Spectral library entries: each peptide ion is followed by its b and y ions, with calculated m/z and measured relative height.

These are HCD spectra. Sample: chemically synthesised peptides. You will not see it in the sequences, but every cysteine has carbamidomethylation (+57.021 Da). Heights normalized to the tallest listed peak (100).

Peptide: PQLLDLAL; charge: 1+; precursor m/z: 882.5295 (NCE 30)
226.119 / 88 "b2"
339.203 / 100 "b3"
452.287 / 34 "b4"
567.314 / 82 "b5"
657.418 / 2 "y6"
680.398 / 21 "b6"
751.435 / 15 "b7"

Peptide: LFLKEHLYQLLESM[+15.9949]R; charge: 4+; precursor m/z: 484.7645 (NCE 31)
175.119 / 10 "y1"
205.097 / 2 "y3++"
261.160 / 35 "b2"
322.154 / 2 "y2"
326.160 / 1 "y5++"
374.244 / 2 "b3"
384.724 / 1 "b6++"
391.554 / 2 "b9+++"
409.186 / 36 "y3"
441.266 / 5 "b7++"
522.797 / 9 "b8++"
538.229 / 100 "y4"
586.827 / 79 "b9++"
643.369 / 31 "b10++"
651.313 / 15 "y5"
768.440 / 5 "b6"
881.524 / 7 "b7"
1044.588 / 9 "b8"
1172.646 / 6 "b9"

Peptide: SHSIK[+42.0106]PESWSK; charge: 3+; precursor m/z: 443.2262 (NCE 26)
147.113 / 7 "y1"
225.098 / 26 "b2"
234.145 / 6 "y2"
298.164 / 10 "b5++"
312.130 / 16 "b3"
367.179 / 37 "y6++"
420.224 / 5 "y3"
425.214 / 18 "b4"
452.232 / 3 "y7++"
507.256 / 27 "y4"
595.320 / 24 "b5"
636.299 / 11 "y5"
733.352 / 100 "y6"

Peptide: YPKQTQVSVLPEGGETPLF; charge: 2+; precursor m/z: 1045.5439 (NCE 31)
279.170 / 18 "y2"
376.223 / 100 "y3"
389.218 / 5 "b3"
477.271 / 23 "y4"
517.277 / 7 "b4"
618.325 / 3 "b5"
720.356 / 4 "y7"
742.891 / 3 "b14++"
746.383 / 11 "b6"
807.412 / 3 "b15++"
845.452 / 28 "b7"
857.936 / 6 "b16++"
932.484 / 10 "b8"
946.452 / 49 "y9"
1031.552 / 24 "b9"
1059.536 / 9 "y10"
1144.636 / 70 "b10"
1370.731 / 5 "b12"
1714.865 / 12 "b16"

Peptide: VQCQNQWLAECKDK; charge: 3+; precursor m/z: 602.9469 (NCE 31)
147.113 / 9 "y1"
228.134 / 49 "b2"
262.140 / 13 "y2"
275.636 / 1 "y4++"
340.158 / 1 "y5++"
375.676 / 10 "y6++"
388.165 / 9 "b3"
390.235 / 8 "y3"
432.218 / 7 "y7++"
516.224 / 3 "b4"
525.258 / 7 "y8++"
550.265 / 29 "y4"
589.287 / 3 "y9++"
630.266 / 6 "b5"
646.309 / 10 "y10++"
679.308 / 28 "y5"
710.338 / 10 "y11++"
750.345 / 100 "y6"
758.325 / 21 "b6"
790.353 / 98 "y12++"
854.383 / 10 "y13++"
863.429 / 56 "y7"
944.404 / 5 "b7"
1049.508 / 26 "y8"
1177.567 / 5 "y9"
1257.568 / 1 "b10"
1291.610 / 10 "y10"

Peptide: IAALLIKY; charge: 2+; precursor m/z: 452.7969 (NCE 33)
182.081 / 18 "y1"
185.128 / 100 "b2"
256.166 / 66 "b3"
310.176 / 90 "y2"
369.250 / 62 "b4"
423.260 / 22 "y3"
482.334 / 15 "b5"
536.344 / 13 "y4"
649.428 / 10 "y5"
720.465 / 33 "y6"
791.503 / 35 "y7"

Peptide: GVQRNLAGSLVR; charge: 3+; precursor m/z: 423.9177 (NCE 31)
157.097 / 5 "b2"
175.119 / 18 "y1"
274.187 / 10 "y2"
334.696 / 3 "b6++"
387.271 / 11 "y3"
441.257 / 7 "b4"
474.303 / 12 "y4"
493.299 / 6 "y9++"
531.325 / 100 "y5"
548.317 / 8 "b11++"
555.300 / 26 "b5"
557.328 / 56 "y10++"
602.362 / 36 "y6"
668.384 / 14 "b6"
715.446 / 2 "y7"
739.421 / 3 "b7"
796.442 / 2 "b8"
829.489 / 4 "y8"

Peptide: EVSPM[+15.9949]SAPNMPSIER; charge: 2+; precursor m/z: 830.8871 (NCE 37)
175.119 / 12 "y1"
229.118 / 3 "b2"
304.162 / 2 "y2"
472.237 / 2 "y8++"
504.278 / 2 "y4"
601.330 / 25 "y5"
673.316 / 4 "y12++"
732.371 / 7 "y6"
846.414 / 4 "y7"
943.467 / 100 "y8"
1014.504 / 18 "y9"
1101.536 / 33 "y10"
1248.571 / 4 "y11"

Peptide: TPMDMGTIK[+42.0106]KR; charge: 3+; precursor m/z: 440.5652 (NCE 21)
175.119 / 2 "y1"
199.108 / 14 "b2"
293.705 / 2 "y4++"
303.214 / 2 "y2"
372.740 / 2 "y6++"
438.260 / 20 "y7++"
445.175 / 2 "b4"
473.319 / 7 "y3"
495.774 / 34 "y8++"
561.294 / 100 "y9++"
586.404 / 2 "y4"
609.820 / 82 "y10++"
744.473 / 5 "y6"

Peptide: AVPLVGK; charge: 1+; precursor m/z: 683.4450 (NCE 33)
147.113 / 4 "y1"
171.113 / 2 "b2"
204.134 / 11 "y2"
268.166 / 13 "b3"
303.203 / 31 "y3"
381.250 / 21 "b4"
416.287 / 4 "y4"
480.318 / 7 "b5"
513.340 / 100 "y5"
537.340 / 2 "b6"
612.408 / 1 "y6"

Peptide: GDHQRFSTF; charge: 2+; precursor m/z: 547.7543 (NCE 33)
166.086 / 43 "y1"
173.056 / 4 "b2"
267.134 / 28 "y2"
297.641 / 18 "b5++"
310.115 / 33 "b3"
329.171 / 2 "y5++"
354.166 / 2 "y3"
371.175 / 16 "b6++"
414.691 / 46 "b7++"
438.173 / 8 "b4"
461.730 / 100 "y7++"
465.215 / 29 "b8++"
501.234 / 4 "y4"
519.244 / 9 "y8++"
594.274 / 17 "b5"
657.336 / 46 "y5"
741.343 / 12 "b6"
785.394 / 95 "y6"
828.375 / 22 "b7"
922.453 / 13 "y7"
929.422 / 9 "b8"

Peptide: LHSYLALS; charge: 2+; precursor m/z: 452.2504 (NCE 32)
106.050 / 64 "y1"
110.071 / 31 "immonium H"
219.134 / 25 "y2"
251.150 / 48 "b2"
338.182 / 27 "b3"
501.246 / 39 "b4"
614.330 / 55 "b5"
685.367 / 100 "b6"
798.451 / 5 "b7"

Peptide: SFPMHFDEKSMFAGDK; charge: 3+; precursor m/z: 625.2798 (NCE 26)
147.113 / 2 "y1"
235.108 / 11 "b2"
319.161 / 2 "y3"
390.198 / 2 "y4"
442.221 / 1 "y8++"
506.742 / 9 "y9++"
537.267 / 3 "y5"
637.790 / 3 "y11++"
668.307 / 2 "y6"
706.319 / 17 "y12++"
755.339 / 8 "y7"
771.839 / 8 "y13++"
820.366 / 100 "y14++"
862.355 / 4 "b7"
1012.477 / 1 "y9"
1127.504 / 1 "y10"
1274.572 / 2 "y11"

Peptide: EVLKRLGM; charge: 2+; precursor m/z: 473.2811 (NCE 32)
150.058 / 7 "y1"
207.080 / 5 "y2"
229.118 / 16 "b2"
302.684 / 6 "y5++"
320.164 / 2 "y3"
359.226 / 31 "y6++"
398.756 / 24 "b7++"
408.760 / 13 "y7++"
476.265 / 30 "y4"
604.360 / 65 "y5"
626.398 / 2 "b5"
717.444 / 100 "y6"
796.504 / 8 "b7"
816.512 / 4 "y7"